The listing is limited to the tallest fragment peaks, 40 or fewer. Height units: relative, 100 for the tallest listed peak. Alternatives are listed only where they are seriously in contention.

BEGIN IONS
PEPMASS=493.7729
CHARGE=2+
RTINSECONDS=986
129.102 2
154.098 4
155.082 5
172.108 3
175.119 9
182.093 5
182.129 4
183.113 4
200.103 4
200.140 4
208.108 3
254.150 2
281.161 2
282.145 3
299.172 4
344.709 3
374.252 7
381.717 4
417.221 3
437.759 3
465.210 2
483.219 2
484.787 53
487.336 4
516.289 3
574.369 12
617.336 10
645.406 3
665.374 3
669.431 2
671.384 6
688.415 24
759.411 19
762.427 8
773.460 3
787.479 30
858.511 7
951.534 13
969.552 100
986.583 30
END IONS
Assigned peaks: 175.119: y1, 200.140: a2, 281.161: b3-H2O, 282.145: b3-NH3, 299.172: b3, 417.221: y3, 516.289: y4, 617.336: y5, 759.411: y7
Interpretation: QVAATVQNR
Confidence: 90%
Chemical formula: C40H71N15O14
Calculated monoisotopic mass: 985.5305 Da
Error: +0.8 ppm
Share of listed intensity explained: 14%
Cleavages seen: 6 of 8
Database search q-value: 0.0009
Protein match: Probable ATP-dependent RNA helicase DDX60 (DDX60, Q8IY21)
Precursor neutral mass: 985.531 Da
Residues whose order the peaks leave open: Q1-V2, Q7-N8
Probably co-isolated: QAVNSIAKR [z=2] - 200.103: b2, 374.252: y3, 487.336: y4, 574.369: y5, 688.415: y6, 787.479: y7, 858.511: y8

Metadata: Organism(s): Homo sapiens. Conditions of this sample: material: primary tumor tissue (colon); clinical group: colorectal adenocarcinoma; extract: HLA class I peptides (W6/32 immunoprecipitation). Digestion enzyme: none used. Instrument of acquisition: Orbitrap Ascend.